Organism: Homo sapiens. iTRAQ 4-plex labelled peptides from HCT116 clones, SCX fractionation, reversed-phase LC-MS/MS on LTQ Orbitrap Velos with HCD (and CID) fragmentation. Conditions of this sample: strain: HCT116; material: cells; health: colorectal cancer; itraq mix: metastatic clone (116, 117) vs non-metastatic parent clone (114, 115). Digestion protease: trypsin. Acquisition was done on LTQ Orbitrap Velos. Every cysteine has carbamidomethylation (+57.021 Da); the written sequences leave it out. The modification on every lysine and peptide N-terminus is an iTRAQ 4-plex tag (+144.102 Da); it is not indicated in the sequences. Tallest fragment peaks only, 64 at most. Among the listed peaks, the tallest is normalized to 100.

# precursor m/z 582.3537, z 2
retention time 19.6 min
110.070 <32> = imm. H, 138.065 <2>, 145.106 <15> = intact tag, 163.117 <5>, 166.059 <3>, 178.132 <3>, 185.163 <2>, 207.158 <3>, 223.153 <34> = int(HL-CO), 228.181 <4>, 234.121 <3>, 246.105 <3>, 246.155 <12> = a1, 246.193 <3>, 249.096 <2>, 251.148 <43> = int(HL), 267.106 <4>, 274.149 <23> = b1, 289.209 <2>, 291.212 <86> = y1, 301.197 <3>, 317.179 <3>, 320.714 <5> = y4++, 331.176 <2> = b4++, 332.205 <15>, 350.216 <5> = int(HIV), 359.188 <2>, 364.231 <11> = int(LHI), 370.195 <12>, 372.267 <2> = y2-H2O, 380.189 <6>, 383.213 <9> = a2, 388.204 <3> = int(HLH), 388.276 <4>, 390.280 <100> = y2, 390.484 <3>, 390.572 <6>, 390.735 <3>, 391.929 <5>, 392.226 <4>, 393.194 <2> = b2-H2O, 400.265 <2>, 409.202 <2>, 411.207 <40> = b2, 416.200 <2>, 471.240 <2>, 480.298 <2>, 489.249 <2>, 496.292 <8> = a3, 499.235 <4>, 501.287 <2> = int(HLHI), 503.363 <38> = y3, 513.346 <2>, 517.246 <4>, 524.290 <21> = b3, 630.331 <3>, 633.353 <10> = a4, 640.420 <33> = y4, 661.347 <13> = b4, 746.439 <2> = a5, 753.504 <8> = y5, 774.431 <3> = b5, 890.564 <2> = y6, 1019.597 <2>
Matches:
* EHLHIVK - 99%
Mods: only the fixed ones
Elemental formula: C48[13C]6H90N14[15N]2O12
Theoretical neutral mass: 1162.7066 Da
Mass error: -11.8 ppm
Intensity explained: 81%
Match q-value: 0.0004
Taxon: Homo sapiens
Observed mass: 1162.693 Da